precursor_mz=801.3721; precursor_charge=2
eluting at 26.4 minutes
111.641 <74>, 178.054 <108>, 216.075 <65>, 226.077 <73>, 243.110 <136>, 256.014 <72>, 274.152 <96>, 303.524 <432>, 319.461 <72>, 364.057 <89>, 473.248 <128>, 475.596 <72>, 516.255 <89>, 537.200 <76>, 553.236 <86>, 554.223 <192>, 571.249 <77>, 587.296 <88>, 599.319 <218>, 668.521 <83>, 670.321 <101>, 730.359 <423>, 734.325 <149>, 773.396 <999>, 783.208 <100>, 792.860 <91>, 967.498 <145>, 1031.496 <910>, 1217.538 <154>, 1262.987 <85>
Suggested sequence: AANQGEPTVM(+15.99)NPNSR
Reliability: probable
Modifications: oxidation on M10 | Elemental formula: C63H104N22O25S | Calculated mass: 1600.7264 Da | Mass error: +2.0 ppm | Intensity explained: 38% | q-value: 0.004 | Measured neutral mass: 1600.730 Da | Order not fixed by the main ion series: A1-Q4, G5-E6, P7-V9, P12-R15
Peak identities:
111.641 <74> [unassigned], 178.054 <108> [unassigned], 216.075 <65> [unassigned], 226.077 <73> [unassigned], 243.110 <136> [unassigned], 256.014 <72> [unassigned], 274.152 <96> [unassigned], 303.524 <432> [unassigned], 319.461 <72> [unassigned], 364.057 <89> [unassigned], 473.248 <128> [y_4], 475.596 <72> [unassigned], 516.255 <89> [y_9^2], 537.200 <76> [unassigned], 553.236 <86> [b_6-18], 554.223 <192> [b_6-17], 571.249 <77> [b_6], 587.296 <88> [y_5], 599.319 <218> [unassigned], 668.521 <83> [unassigned], 670.321 <101> [unassigned], 730.359 <423> [unassigned], 734.325 <149> [y_6], 773.396 <999> [unassigned], 783.208 <100> [unassigned], 792.860 <91> [prec-17^2], 967.498 <145> [y_9-64], 1031.496 <910> [y_9], 1217.538 <154> [y_11], 1262.987 <85> [unassigned]

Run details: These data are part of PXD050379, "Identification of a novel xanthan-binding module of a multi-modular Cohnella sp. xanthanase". The sample is from Cohnella sp. Sample details: strain: 56 VKM B-36720; genome: JAZDQE000000000; material: culture supernatant (secretome); extract: in-gel tryptic digest. The proteins were cleaved with trypsin. Which instrument and fragmentation? Q Exactive HF and HCD.